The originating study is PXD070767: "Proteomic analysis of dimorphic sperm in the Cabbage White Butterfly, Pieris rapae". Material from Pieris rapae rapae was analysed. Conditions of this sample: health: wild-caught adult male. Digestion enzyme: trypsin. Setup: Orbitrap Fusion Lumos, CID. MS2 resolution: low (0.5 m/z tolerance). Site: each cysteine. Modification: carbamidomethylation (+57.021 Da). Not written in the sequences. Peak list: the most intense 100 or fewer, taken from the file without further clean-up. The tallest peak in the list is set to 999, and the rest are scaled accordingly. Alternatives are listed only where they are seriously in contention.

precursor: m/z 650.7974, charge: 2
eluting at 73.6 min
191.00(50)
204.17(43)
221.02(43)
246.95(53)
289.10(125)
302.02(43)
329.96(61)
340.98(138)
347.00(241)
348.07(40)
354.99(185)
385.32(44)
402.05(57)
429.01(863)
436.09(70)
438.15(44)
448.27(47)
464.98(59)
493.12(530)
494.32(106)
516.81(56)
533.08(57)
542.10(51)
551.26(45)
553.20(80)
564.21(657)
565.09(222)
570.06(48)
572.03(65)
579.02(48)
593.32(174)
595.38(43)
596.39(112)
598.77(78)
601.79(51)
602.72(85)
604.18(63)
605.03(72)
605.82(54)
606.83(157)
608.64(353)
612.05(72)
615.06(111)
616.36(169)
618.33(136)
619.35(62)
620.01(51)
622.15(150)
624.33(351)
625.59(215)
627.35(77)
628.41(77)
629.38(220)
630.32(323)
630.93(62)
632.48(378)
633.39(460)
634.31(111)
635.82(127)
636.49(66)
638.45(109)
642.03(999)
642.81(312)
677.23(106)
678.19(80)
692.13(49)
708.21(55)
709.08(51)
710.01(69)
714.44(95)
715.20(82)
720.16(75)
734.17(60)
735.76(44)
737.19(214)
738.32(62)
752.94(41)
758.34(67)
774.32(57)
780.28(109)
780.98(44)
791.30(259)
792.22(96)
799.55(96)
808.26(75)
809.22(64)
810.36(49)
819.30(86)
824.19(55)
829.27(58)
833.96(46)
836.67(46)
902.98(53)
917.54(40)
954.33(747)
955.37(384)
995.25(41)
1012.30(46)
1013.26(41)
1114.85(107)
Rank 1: WCYNLAGFNR, probability 99%
Modifications: only the fixed ones; Molecular formula: C59H81N17O15S; Calculated mass: 1299.5819 Da; Mass error: -1.3 ppm; Intensity explained: 38%; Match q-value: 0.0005; Order not fixed by the main ion series: W1-C2, N9-R10
Peak annotations: 289.10 (y2) | 347.00 (b2) | 436.09 (y3) | 493.12 (y4) | 494.32 (y4 iso1) | 564.21 (y5) | 565.09 (y5 iso1) | 642.03 (precursor-H2O²⁺) | 677.23 (y6) | 720.16 (b5-NH3) | 737.19 (b5) | 738.32 (b5 iso1) | 774.32 (y7-NH3) | 780.28 (a6) | 791.30 (y7) | 792.22 (y7 iso1) | 808.26 (b6) | 954.33 (y8) | 955.37 (y8 iso1) | 995.25 (b8-NH3) | 1012.30 (b8)